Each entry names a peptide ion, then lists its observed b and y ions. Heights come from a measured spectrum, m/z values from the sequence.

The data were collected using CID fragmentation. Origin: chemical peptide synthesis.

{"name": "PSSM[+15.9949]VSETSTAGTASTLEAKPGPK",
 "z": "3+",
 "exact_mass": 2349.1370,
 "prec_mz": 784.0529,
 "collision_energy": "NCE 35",
 "peaks": [[244.166, 2, "y_2"], [301.187, 3, "y_3"], [398.240, 14, "y_4"], [419.159, 6, "b_4"], [420.253, 5, "y_8 2+"], [470.777, 5, "y_9 2+"], [514.293, 7, "y_10 2+"], [518.228, 19, "b_5"], [526.335, 7, "y_5"], [549.811, 5, "y_11 2+"], [597.372, 17, "y_6"], [600.335, 7, "y_12 2+"], [605.260, 6, "b_6"], [628.846, 9, "y_13 2+"], [664.364, 7, "y_14 2+"], [714.888, 8, "y_15 2+"], [726.414, 32, "y_7"], [734.303, 13, "b_7"], [758.404, 10, "y_16 2+"], [808.928, 14, "y_17 2+"], [835.350, 7, "b_8"], [839.499, 18, "y_8"], [873.449, 20, "y_18 2+"], [916.965, 100, "y_19 2+"], [922.382, 5, "b_9"], [940.546, 16, "y_9"], [966.500, 41, "y_20 2+"], [976.959, 2, "b_20 2+"], [1023.430, 3, "b_10"], [1025.486, 2, "b_21 2+"], [1027.578, 29, "y_10"], [1040.017, 14, "y_21 2+"], [1053.997, 3, "b_22 2+"], [1083.533, 18, "y_22 2+"], [1094.467, 4, "b_11"], [1098.615, 11, "y_11"], [1102.523, 4, "b_23 2+"], [1127.049, 28, "y_23 2+"], [1151.489, 3, "b_12"], [1199.663, 3, "y_12"], [1256.684, 7, "y_13"], [1323.573, 2, "b_14"], [1327.722, 2, "y_14"], [1428.769, 2, "y_15"]]}

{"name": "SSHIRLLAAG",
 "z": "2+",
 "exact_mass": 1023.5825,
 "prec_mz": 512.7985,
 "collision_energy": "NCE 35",
 "peaks": [[218.114, 4, "y_3"], [312.130, 6, "b_3"], [331.198, 1, "y_4"], [347.703, 5, "b_6 2+"], [404.245, 22, "b_7 2+"], [425.767, 78, "y_8 2+"], [439.764, 100, "b_8 2+"], [444.282, 2, "y_5"], [469.283, 4, "y_9 2+"], [475.283, 78, "b_9 2+"], [581.315, 5, "b_5"], [600.383, 14, "y_6"], [694.399, 6, "b_6"], [713.467, 17, "y_7"], [807.484, 21, "b_7"], [850.526, 2, "y_8"], [878.521, 11, "b_8"]]}

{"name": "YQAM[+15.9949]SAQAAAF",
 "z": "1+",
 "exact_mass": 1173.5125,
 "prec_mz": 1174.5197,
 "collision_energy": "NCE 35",
 "peaks": [[507.256, 1, "y_5"], [510.202, 3, "b_4"], [578.293, 1, "y_6"], [665.325, 1, "y_7"], [668.271, 6, "b_6"], [796.329, 11, "b_7"], [812.361, 3, "y_8"], [867.367, 21, "b_8"], [883.398, 6, "y_9"], [938.404, 60, "b_9"], [1009.441, 100, "b_10"], [1011.456, 2, "y_10"]]}

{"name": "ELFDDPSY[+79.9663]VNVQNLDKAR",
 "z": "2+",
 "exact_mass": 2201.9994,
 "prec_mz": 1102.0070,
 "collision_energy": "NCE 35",
 "peaks": [[374.251, 6, "y_3"], [489.278, 2, "y_4"], [602.362, 4, "y_5"], [700.340, 2, "y_11 2+"], [716.405, 6, "y_6"], [717.309, 2, "b_6"], [743.856, 11, "y_12 2+"], [792.383, 100, "y_13 2+"], [844.464, 10, "y_7"], [849.896, 33, "y_14 2+"], [907.409, 4, "y_15 2+"], [943.532, 4, "y_8"], [980.944, 8, "y_16 2+"], [1037.486, 3, "y_17 2+"], [1047.371, 1, "b_8"], [1057.575, 12, "y_9"], [1146.439, 1, "b_9"], [1156.643, 9, "y_10"], [1260.482, 1, "b_10"], [1359.550, 1, "b_11"], [1399.673, 2, "y_11"], [1486.705, 1, "y_12"], [1583.758, 8, "y_13"]]}

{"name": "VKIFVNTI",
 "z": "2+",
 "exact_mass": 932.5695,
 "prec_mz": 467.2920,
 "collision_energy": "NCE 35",
 "peaks": [[228.171, 38, "b_2"], [233.150, 24, "y_2"], [341.255, 15, "b_3"], [347.193, 53, "y_3"], [351.221, 1, "b_6 2+"], [401.745, 28, "b_7 2+"], [446.261, 30, "y_4"], [488.323, 41, "b_4"], [587.392, 100, "b_5"], [593.329, 26, "y_5"], [701.434, 24, "b_6"], [706.413, 58, "y_6"], [802.482, 38, "b_7"], [834.508, 4, "y_7"]]}

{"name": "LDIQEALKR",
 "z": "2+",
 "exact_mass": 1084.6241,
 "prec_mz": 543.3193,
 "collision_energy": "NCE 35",
 "peaks": [[175.119, 24, "y_1"], [229.118, 9, "b_2"], [303.214, 65, "y_2"], [342.202, 11, "b_3"], [372.722, 7, "y_6 2+"], [416.298, 100, "y_3"], [429.264, 38, "y_7 2+"], [456.263, 5, "b_8 2+"], [470.261, 5, "b_4"], [486.777, 2, "y_8 2+"], [487.335, 5, "y_4"], [616.378, 5, "y_5"], [670.341, 65, "b_6"], [744.436, 4, "y_6"], [783.425, 49, "b_7"], [911.520, 24, "b_8"]]}

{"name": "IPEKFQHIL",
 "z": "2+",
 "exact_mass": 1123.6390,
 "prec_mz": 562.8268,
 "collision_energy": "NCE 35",
 "peaks": [[211.144, 2, "b_2"], [245.186, 4, "y_2"], [340.187, 2, "b_3"], [382.245, 4, "y_3"], [393.237, 1, "y_6 2+"], [440.737, 50, "b_7 2+"], [457.758, 2, "y_7 2+"], [468.282, 3, "b_4"], [497.279, 100, "b_8 2+"], [506.285, 91, "y_8 2+"], [510.303, 2, "y_4"], [615.350, 1, "b_5"], [657.372, 5, "y_5"], [743.409, 4, "b_6"], [785.467, 4, "y_6"], [880.468, 12, "b_7"], [914.509, 5, "y_7"], [1011.562, 4, "y_8"]]}